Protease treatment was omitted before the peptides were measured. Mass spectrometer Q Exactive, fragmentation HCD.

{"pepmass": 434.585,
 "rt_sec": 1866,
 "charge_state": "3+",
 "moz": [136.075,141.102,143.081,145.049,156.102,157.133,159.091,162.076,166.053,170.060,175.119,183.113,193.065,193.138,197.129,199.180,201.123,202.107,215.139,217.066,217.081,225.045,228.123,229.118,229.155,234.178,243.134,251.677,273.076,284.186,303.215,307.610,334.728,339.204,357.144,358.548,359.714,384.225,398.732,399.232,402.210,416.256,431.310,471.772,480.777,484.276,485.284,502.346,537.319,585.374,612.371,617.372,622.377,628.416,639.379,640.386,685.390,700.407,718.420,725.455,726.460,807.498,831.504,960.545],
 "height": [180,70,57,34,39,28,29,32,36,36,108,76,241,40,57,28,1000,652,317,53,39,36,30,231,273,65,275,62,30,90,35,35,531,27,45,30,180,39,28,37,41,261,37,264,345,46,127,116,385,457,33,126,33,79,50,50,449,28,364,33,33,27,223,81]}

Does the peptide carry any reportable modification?
No, none to report.

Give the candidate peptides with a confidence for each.
DLIEITDAKKR 99%

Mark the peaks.
y1 175.12, internal IT-H2O 197.13, a2 201.12, internal IT 215.14, internal TD 217.08, b2 229.12, internal IE 243.13, y4^2 251.68, y2 303.22, y9^3 358.55, y6^2 359.71, y7^2 416.26, y3 431.31, y8-H2O^2 471.77, y8^2 480.78, y4 502.35, y9^2 537.32, y5 617.37, y6-H2O 700.41, y6 718.42, y7 831.50, y8 960.55